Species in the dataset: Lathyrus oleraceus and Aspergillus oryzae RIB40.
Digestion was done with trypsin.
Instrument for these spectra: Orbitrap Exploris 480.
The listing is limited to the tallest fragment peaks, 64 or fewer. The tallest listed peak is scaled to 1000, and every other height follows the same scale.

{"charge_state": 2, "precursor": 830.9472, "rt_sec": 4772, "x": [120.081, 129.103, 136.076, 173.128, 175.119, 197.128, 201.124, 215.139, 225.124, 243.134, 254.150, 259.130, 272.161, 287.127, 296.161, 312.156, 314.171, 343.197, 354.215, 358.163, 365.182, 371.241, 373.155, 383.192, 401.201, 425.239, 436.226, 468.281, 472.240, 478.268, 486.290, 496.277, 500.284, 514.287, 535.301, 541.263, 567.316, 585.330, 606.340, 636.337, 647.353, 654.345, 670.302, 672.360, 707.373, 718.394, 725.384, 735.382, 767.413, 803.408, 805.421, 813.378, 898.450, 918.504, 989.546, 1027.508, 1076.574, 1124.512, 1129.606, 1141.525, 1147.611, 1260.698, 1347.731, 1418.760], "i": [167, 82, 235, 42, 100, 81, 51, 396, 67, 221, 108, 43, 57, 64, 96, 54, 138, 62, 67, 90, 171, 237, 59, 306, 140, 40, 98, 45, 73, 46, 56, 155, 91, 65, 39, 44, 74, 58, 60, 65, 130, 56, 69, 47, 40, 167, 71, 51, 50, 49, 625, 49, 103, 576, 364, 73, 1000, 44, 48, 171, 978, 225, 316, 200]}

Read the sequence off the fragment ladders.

The precursor, m/z 830.9472 with charge state 2+, has neutral mass 1659.880 Da.

y ladder (C-terminus first), start = water + proton (19.018):
y1 175.119: +156.101 = R
y3 371.241: +196.122 = a mass that would fit P + V
y4 500.284: +129.043 = E
y5 647.353: +147.069 = F
y6 718.394: +71.041 = A
y7 805.421: +87.027 = S
y8 918.504: +113.083 = L/I
y9 989.546: +71.042 = A
y10 1076.574: +87.028 = S
y11 1147.611: +71.037 = A
y12 1260.698: +113.087 = L/I
y13 1347.731: +87.033 = S
y14 1418.760: +71.029 = A
The gap from the last y ion to the whole peptide (MH+) is 242.13, which corresponds to a mass that would fit E + L/I, or K + N

b series | from N-terminus | start H+ (1.007):
b2 243.134: +242.127 = a mass that would fit E + L/I, or K + N
b3 314.171: +71.037 = A
b4 401.201: +87.030 = S
b5 514.287: +113.086 = L/I
b6 585.330: +71.043 = A
b7 672.360: +87.030 = S

Reading, N- to C-terminus: <242.127>ASLASALSAFE<196.122>R (unresolved stretches are given as masses). Leu and Ile weigh the same, so both are written L.

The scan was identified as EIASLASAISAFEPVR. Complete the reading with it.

Gap 242.127 -> EI (242.127)
Gap 196.122 -> PV (196.121)
Total: 1659.883 Da calculated, 1659.880 Da from the precursor.

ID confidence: confident, 99%
Fragment ions: y1 +R (175.119); y3 +PV (371.241); y4 +E (500.284); y5 +F (647.353); y6 +A (718.394); y7 +S (805.421); y8 +I (918.504); y9 +A (989.546); y10 +S (1076.574); y11 +A (1147.611); y12 +L (1260.698); y13 +S (1347.731); y14 +A (1418.760); b2 +EI (243.134); b3 +A (314.171); b4 +S (401.201); b5 +L (514.287); b6 +A (585.330); b7 +S (672.360); y3-NH3 (354.215); y11-H2O (1129.606); b2-H2O (225.124); b3-H2O (296.161); b4-H2O (383.192); b5-H2O (496.277); b6-H2O (567.316); b7-H2O (654.345); b8-H2O (725.384); a2 (215.139); a5 (486.290); internal SL-CO (173.128); internal PV (197.128); internal SL (201.124); internal IAS-H2O (254.150); internal IAS (272.161); internal ASLA (343.197); imm F (120.081)